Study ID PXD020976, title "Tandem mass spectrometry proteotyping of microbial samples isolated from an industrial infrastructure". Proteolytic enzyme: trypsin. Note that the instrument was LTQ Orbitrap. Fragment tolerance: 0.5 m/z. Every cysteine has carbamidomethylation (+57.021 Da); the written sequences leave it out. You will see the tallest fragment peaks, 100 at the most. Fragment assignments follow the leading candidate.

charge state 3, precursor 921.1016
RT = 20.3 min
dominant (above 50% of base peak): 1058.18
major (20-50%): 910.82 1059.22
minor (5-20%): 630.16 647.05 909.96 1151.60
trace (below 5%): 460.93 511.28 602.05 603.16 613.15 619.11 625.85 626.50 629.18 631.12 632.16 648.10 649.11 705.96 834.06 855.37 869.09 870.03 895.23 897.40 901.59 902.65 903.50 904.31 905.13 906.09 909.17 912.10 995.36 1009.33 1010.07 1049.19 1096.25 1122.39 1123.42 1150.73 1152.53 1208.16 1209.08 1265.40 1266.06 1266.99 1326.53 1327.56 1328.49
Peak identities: y20++ 1058.18, y20+++ 705.96, y22++ +NW 1208.16, b5 647.05, b5-NH3 630.16, b17-H2O++ 903.50, b5-NH3 iso1 631.12, b5 iso1 648.10
Peptide candidates:
#1 CADNWPPLAANDADKPSGDYTIITR | very high
Molecular formula: C119H181N33O41S
Intensity explained: 45%
Cleavages seen: 2 of 24
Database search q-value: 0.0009
From protein: ATP-binding protein (DEE74_14155, A0A1C0XEU8)
Stretches of unproven order: C1-D3, N4-W5, P6-R25